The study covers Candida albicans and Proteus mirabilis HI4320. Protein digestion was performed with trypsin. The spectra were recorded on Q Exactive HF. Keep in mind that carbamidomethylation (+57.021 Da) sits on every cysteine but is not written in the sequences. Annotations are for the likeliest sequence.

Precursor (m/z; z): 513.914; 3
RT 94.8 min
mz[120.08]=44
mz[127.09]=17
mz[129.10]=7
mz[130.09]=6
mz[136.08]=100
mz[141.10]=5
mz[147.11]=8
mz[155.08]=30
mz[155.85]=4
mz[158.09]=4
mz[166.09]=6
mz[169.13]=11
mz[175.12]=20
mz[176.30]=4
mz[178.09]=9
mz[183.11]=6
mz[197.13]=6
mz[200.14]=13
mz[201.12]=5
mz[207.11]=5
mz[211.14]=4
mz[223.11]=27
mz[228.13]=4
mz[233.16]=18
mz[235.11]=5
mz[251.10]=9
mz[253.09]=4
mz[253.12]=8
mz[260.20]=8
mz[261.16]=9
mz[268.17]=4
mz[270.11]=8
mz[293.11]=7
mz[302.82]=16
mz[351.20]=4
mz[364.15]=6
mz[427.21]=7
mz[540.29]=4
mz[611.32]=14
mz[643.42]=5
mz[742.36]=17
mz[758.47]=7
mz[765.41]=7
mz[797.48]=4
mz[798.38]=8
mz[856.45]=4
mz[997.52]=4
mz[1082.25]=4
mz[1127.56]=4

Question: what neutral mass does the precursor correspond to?
The neutral mass is 1538.720 Da, from (m/z − 1.00728) × 3.

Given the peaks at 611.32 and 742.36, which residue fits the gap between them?
The gap amounts to 131.04; the matching residue is methionine (M) at residue mass 131.04.

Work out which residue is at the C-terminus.
The residue is arginine (R).

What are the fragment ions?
[(175.12, "y1+ +R"), (427.21, "y3+ +HD"), (540.29, "y4+ +L"), (611.32, "y5+ +A"), (742.36, "y6+ +M"), (997.52, "y9+ +AAL"), (251.10, "b2+ +YS"), (798.38, "b7+"), (158.09, "y1-NH3+"), (223.11, "a2+"), (364.15, "int(YEA)"), (136.08, "immonium Y")]

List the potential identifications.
{"YSYEAALMALHDR": 0.99}

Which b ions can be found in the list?
b2 and b7.